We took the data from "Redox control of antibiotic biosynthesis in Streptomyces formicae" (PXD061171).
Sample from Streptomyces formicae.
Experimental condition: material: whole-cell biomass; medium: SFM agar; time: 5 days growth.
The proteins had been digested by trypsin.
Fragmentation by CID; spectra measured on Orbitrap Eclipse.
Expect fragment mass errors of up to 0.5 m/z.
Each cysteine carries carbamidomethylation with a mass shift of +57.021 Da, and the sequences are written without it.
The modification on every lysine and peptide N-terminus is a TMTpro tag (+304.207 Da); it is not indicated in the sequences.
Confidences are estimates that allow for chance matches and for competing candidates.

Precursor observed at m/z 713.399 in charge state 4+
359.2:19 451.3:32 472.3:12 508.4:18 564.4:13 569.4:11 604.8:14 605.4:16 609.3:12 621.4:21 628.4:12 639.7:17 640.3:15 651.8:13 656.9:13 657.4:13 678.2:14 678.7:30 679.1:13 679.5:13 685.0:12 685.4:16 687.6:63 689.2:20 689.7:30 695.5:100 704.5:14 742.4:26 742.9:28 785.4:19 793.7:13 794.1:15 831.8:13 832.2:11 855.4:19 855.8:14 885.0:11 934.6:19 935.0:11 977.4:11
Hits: {"GQHVANLLAFQPDEQIAEILAIR": 0.90}
PTMs: only the fixed ones | Elemental formula: C122[13C]7H209N33[15N]2O37 | Theoretical neutral mass: 2849.5724 Da | Backbone bonds with an ion: 7 of 22 | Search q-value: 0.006 | Protein: DNA gyrase subunit A (gyrA, A0ABY3WC00) | Protein's organism: Streptomyces formicae | Observed mass: 2849.567 Da
Ions assigned: 678.7: b10++; 742.4: b11++; 359.2: y3; 785.4: y7; 604.8: b9++; 472.3: y4; 609.3: b3-H2O; 977.4: b15++